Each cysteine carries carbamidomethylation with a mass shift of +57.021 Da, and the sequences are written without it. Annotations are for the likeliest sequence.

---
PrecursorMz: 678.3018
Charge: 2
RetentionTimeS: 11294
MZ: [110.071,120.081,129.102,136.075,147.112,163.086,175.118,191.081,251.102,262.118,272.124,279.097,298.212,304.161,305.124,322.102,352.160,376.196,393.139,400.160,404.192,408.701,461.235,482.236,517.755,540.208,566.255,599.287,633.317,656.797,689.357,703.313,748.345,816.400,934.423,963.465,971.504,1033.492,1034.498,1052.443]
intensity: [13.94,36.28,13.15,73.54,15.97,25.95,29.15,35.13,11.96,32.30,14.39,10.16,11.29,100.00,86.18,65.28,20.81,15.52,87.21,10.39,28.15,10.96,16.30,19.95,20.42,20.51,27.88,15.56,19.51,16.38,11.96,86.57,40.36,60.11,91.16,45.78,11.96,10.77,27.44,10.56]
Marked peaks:
y1 +R	175.12
y2 +E	304.16
y4 +FD	566.26
y5 +H	703.31
y5++	352.16
y6 +I	816.40
y6++	408.70
y7 +F	963.47
y7++	482.24
y8 +A	1034.50
y8++	517.76
y9++ +Y	599.29
b2 +[Carbamyl]-DY	322.10
b3 +A	393.14
b4 +F	540.21
b8	1052.44
HFD internal	400.16
Imm-H	110.07
Imm-F	120.08
Imm-Y	136.08
Leading candidate: [Carbamyl]-DYAFIHFDER
Confidence: 0.99
PTMs: carbamylation on the N-terminus | Calculated monoisotopic mass: 1354.5942 Da | Error: -3.8 ppm | Share of listed intensity explained: 60% | Organism: Homo sapiens

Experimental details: In terms of species, the sample is from Homo sapiens. Conditions of this sample: material: cell line; strain: 59M. Digestion of the proteins employed trypsin. Tandem mass spectra were obtained by HCD.